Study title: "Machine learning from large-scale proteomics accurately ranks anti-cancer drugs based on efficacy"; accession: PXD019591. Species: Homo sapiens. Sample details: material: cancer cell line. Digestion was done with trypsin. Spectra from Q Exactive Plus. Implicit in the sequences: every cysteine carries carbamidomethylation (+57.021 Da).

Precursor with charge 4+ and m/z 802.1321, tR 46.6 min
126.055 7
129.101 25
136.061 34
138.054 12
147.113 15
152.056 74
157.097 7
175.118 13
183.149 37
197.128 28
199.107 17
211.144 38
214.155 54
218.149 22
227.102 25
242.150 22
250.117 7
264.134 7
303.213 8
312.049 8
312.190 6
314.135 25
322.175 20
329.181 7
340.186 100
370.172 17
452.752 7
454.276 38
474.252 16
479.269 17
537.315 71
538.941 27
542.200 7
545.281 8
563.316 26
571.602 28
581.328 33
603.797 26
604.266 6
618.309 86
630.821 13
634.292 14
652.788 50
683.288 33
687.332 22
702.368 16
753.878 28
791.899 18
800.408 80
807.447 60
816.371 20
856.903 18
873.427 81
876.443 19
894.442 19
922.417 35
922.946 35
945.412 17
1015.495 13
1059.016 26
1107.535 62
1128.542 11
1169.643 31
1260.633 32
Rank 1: QLPLEPESPSGQVGPRPAPPQEES(ph)PSSEAK (90%)
Molecular formula: C134H214N37O52P; Precursor error: +0.5 ppm; Share of listed intensity explained: 45%; Cleavages seen: 7 of 29; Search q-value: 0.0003; Protein's organism: Homo sapiens; Precursor neutral mass: 3204.499 Da; Residues the ladder does not order: Q1-L2, P3-E5, P6-V13, G14-A18, P19-S24, P25-E28
Ions assigned:
126.055 7 unassigned
129.101 25 y1-H2O
136.061 34 unassigned
138.054 12 unassigned
147.113 15 y1
152.056 74 unassigned
157.097 7 unassigned
175.118 13 unassigned
183.149 37 unassigned
197.128 28 unassigned
199.107 17 unassigned
211.144 38 unassigned
214.155 54 a2
218.149 22 y2
227.102 25 unassigned
242.150 22 b2
250.117 7 unassigned
264.134 7 unassigned
303.213 8 unassigned
312.049 8 unassigned
312.190 6 unassigned
314.135 25 int PES
322.175 20 b3-NH3
329.181 7 y3-H2O
340.186 100 int PLE
370.172 17 int PSGQ
452.752 7 unassigned
454.276 38 unassigned
474.252 16 unassigned
479.269 17 unassigned
537.315 71 unassigned
538.941 27 unassigned
542.200 7 unassigned
545.281 8 unassigned
563.316 26 b5-H2O
571.602 28 unassigned
581.328 33 b5
603.797 26 unassigned
604.266 6 unassigned
618.309 86 y6
630.821 13 unassigned
634.292 14 y12-H3PO4++
652.788 50 unassigned
683.288 33 y12++
687.332 22 y7-H3PO4
702.368 16 unassigned
753.878 28 unassigned
791.899 18 unassigned
800.408 80 unassigned
807.447 60 unassigned
816.371 20 y8-H3PO4
856.903 18 unassigned
873.427 81 y17-H3PO4++
876.443 19 b8-H2O
894.442 19 unassigned
922.417 35 y17++
922.946 35 unassigned
945.412 17 y9-H3PO4
1015.495 13 y20-H3PO4++
1059.016 26 y21-H3PO4++
1107.535 62 y22-H3PO4++
1128.542 11 unassigned
1169.643 31 unassigned
1260.633 32 unassigned